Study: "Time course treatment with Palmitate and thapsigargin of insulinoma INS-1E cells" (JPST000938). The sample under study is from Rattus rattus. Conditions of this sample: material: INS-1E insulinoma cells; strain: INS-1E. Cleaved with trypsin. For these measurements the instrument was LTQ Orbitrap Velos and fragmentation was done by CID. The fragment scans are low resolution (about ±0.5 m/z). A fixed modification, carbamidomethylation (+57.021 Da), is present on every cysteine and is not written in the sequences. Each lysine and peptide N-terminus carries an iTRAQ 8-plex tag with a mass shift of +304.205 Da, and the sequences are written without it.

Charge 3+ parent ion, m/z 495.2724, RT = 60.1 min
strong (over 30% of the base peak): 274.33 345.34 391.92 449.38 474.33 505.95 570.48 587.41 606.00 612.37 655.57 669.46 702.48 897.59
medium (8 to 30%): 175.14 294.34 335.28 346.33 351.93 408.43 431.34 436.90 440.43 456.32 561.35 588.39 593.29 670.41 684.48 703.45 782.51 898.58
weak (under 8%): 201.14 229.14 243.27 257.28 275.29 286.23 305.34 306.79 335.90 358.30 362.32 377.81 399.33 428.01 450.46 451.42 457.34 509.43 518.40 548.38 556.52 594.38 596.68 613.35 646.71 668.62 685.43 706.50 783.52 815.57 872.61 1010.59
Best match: GSYGLDLEAVR
Match confidence: 0.99
Modified residues: only the fixed ones; Theoretical neutral mass: 1482.7985 Da; Precursor mass error: -2.1 ppm; Intensity explained: 90%; Cleavages seen: 10 of 10; Protein: Phosphatidylinositol 3,4,5-trisphosphate 5-phosphatase 2 (Inppl1, Q9WVR3); Residues: 188-198
Fragment assignments: 175.14: y1 | 257.28: y2-NH3 | 274.33: y2 | 294.34: y5++ | 335.28: b4++ | 345.34: y3 | 351.93: y6++ | 362.32: b1 | 391.92: b5++ | 399.33: y7-H2O++ | 408.43: y7++ | 431.34: b2-H2O | 436.90: y8++ | 440.43: b6-H2O++ | 449.38: b2 or b6++ | 456.32: y4-H2O | 474.33: y4 | 505.95: b7++ | 518.40: y9++ | 561.35: b8-H2O++ | 570.48: b8++ | 587.41: y5 | 588.39: y5 isotope | 606.00: b9++ | 612.37: b3 | 613.35: b3 isotope | 655.57: b10++ | 669.46: b4 | 670.41: b4 isotope | 684.48: y6-H2O | 702.48: y6 | 703.45: y6 isotope | 782.51: b5 | 783.52: b5 isotope | 815.57: y7 | 872.61: y8 | 897.59: b6 | 898.58: b6 isotope | 1010.59: b7